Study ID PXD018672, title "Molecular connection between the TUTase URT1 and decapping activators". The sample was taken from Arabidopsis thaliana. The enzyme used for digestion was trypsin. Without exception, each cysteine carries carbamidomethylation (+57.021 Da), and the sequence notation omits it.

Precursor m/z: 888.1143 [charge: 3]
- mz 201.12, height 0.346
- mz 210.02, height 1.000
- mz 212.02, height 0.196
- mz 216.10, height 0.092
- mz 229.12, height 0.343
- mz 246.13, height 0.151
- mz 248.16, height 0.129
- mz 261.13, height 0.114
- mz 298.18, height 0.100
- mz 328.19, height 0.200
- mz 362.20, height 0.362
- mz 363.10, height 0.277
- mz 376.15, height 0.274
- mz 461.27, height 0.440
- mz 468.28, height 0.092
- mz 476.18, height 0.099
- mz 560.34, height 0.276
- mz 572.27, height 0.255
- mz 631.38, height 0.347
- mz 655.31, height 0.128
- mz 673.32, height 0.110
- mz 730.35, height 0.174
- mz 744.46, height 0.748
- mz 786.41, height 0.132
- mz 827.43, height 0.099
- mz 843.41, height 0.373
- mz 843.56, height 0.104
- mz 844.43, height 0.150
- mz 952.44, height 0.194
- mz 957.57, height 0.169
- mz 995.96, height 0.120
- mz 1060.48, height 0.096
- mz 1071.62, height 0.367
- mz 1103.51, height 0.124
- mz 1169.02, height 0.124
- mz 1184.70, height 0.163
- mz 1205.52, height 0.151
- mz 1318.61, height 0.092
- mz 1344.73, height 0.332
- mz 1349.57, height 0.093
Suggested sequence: LM[Oxidation]DPVTGISCDICINNVLAVVNTK
Est. probability: 99%
Formula: C112H192N30O38S3
Calculated mass: 2661.3176 Da
Precursor error: +1.3 ppm
Bonds covered: 16 of 23
Observed mass: 2661.321 Da
Order not fixed by the main ion series: L1-M2, P4-V5, I8-D11, N16-V17, T23-K24
Identified fragments: y7 at 744.46; y4 at 461.27; y10 at 1071.62; y3 at 362.20; y6 at 631.38; int VT at 201.12; int DI at 229.12; y12 at 1344.73; int SCD at 363.10; y5 at 560.34; b3 at 376.15; b5 at 572.27; b7 at 730.35; y9 at 957.57; y11 at 1184.70; b11 at 1205.52; y2 at 248.16; b6-H2O at 655.31; b2 at 261.13; b6 at 673.32; int PVT at 298.18; int ISCD at 476.18; int NT at 216.10; int PVTGI at 468.28; b12 at 1318.61